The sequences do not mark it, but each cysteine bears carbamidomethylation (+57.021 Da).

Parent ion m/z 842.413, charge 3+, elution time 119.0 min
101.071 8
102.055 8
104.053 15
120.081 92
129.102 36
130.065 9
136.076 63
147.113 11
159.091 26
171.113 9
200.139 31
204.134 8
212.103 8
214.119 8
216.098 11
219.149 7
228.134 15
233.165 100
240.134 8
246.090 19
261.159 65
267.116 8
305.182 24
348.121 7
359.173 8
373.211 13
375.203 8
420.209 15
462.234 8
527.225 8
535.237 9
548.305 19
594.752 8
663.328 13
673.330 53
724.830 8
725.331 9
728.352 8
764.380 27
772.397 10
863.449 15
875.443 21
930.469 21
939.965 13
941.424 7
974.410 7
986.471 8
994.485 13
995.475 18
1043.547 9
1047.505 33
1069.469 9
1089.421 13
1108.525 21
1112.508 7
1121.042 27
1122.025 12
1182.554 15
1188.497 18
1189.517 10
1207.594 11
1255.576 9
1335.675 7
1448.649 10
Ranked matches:
- TGPFAEHSNQLWNISAVPNWEK: fairly high, 90%
Modifications: none
Elemental formula: C115H165N31O34
Calculated mass: 2524.2135 Da
Explained intensity: 30%
Bonds covered: 8 of 21
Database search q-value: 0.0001
Marked peaks:
mz,ion
101.071,Q immonium
102.055,E immonium
120.081,F immonium
129.102,y1-H2O
147.113,y1
159.091,W immonium
228.134,a3
462.234,y3
527.225,int(PNWE)
535.237,b10++
663.328,y11-H2O++
673.330,y5
772.397,y6
930.469,y8
1043.547,y9
1069.469,b10
1182.554,b11

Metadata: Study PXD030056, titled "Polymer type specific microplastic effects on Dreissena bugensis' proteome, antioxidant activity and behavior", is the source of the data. Organism of origin: Dreissena rostriformis bugensis. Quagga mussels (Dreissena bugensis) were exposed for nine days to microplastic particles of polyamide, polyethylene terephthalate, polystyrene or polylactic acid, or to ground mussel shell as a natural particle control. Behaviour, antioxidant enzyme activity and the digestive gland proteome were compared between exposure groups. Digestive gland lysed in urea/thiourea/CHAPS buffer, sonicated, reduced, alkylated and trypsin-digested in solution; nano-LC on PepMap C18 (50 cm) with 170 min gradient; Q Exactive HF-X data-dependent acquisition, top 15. Digestion: trypsin. Mass spectrometer used: Q Exactive HF-X.